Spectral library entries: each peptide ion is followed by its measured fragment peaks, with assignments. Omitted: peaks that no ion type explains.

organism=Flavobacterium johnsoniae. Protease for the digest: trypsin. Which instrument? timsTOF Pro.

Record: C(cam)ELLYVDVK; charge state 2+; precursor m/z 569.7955
262.086	258	a2
290.079	328	b2
361.207	274	y3
378.166	647	internal-YVD
403.170	379	b3
460.277	517	y4
491.251	333	internal-LYVD
560.793	117	p-H2O^2
623.342	617	y5
736.423	923	y6
849.505	999	y7
978.560	140	y8
Certainty: high

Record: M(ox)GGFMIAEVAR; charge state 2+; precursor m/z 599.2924
205.066	139	b2
345.220	257	y3
409.159	152	b4
474.262	102	y4
476.194	72	b5-CH4SO
540.196	138	b5
545.301	985	y5
658.391	999	y6
771.423	82	y7-H2O
789.432	765	y7
936.497	214	y8
993.502	416	y9
1050.529	281	y10
Certainty: high